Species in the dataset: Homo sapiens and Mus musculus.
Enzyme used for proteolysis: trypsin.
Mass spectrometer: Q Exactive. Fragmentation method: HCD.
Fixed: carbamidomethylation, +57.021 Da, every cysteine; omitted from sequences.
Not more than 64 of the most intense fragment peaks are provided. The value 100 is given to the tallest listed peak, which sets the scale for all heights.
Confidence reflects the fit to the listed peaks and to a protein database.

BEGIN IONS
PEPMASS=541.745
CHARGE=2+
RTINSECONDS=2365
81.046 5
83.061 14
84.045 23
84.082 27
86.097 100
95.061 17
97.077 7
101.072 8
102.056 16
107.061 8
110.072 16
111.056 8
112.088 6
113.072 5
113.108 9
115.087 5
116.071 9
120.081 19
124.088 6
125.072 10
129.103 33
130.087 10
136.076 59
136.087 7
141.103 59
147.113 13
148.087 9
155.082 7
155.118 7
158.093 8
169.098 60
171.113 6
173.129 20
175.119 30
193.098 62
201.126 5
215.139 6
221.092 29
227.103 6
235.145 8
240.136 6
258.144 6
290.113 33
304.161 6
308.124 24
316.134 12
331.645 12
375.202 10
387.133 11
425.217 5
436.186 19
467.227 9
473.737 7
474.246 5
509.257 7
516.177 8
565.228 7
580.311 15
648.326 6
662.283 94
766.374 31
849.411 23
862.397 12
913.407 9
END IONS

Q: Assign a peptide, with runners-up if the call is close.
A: GYSIPECQ(deam)K, probability 0.99

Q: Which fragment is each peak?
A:
  147.113 y1
  436.186 y3
  565.228 y4
  662.283 y5
  331.645 y5++
  862.397 y7
  221.092 b2
  308.124 b3
  129.103 y1-H2O
  130.087 y1-NH3
  258.144 y2-H2O
  290.113 b3-H2O
  193.098 a2
  173.129 internal SI-CO
  201.126 internal SI
  227.103 internal PE
  387.133 internal PEC
  516.177 internal PECQ(deam)
  84.045 imm. E-H2O
  84.082 imm. K-NH3
  86.097 imm. L/I
  102.056 imm. E
  136.076 imm. Y

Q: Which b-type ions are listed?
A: b2 and b3.